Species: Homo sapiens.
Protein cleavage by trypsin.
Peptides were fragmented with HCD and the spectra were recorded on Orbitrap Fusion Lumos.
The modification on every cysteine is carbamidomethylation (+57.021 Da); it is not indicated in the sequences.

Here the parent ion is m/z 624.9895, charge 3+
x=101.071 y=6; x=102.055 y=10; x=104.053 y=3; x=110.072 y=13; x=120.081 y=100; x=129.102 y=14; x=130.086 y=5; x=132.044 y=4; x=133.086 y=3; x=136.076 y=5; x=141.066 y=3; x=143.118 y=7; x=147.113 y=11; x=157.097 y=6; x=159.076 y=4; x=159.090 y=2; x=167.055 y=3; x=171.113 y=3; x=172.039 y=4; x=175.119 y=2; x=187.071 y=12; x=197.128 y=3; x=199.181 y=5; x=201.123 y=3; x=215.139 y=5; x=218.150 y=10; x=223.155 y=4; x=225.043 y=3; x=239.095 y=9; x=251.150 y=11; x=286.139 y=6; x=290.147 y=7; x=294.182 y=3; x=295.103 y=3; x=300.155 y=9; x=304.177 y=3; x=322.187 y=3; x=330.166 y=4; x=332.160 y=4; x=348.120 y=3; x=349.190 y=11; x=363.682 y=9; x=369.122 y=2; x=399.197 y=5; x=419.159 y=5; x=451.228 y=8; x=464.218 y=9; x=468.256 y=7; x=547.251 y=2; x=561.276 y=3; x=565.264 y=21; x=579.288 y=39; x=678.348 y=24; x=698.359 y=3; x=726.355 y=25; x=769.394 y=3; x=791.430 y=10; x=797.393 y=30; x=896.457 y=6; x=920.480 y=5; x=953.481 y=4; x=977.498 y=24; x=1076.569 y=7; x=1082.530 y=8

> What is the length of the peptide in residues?
It has 17 residues.

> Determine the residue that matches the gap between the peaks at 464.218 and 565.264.
The match is threonine (T): gap 101.046, residue mass 101.048.

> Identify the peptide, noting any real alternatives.
- HLAEQFAVGEIITDMAK (prob. 0.99)

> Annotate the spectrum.
F immonium	120.081
b5+	579.288
b7+	797.393
b6+	726.355
y9+	977.498
y6+	678.348
y5+	565.264
y1-H2O+	129.102
H immonium	110.072
int GE	187.071
y3+	349.190
b2+	251.150
y1+	147.113
y7+	791.430
y2+	218.150
E immonium	102.055
y4+	464.218
int GEI	300.155
b6++	363.682
b10+	1082.530
b4+	451.228
y10+	1076.569
b5++	290.147
int AV-CO	143.118
b8+	896.457
int VGE	286.139
int VG	157.097
Q immonium	101.071
int IT	215.139
y8+	920.480
y1-NH3+	130.086
int TDMA	419.159
b7++	399.197
int ITD	330.166
b9+	953.481
y3-NH3+	332.160
int GE-CO	159.076
a2+	223.155
a7+	769.394
int IT-H2O	197.128
y2-NH3+	201.123
M immonium	104.053
b3+	322.187
b3-H2O+	304.177
a6+	698.359
int AV	171.113
b5-H2O+	561.276
int TDM	348.120
y5-H2O+	547.251

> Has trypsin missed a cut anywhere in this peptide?
Count: 0.

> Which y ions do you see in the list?
y1, y2, y3, y4, y5, y6, y7, y8, y9 and y10.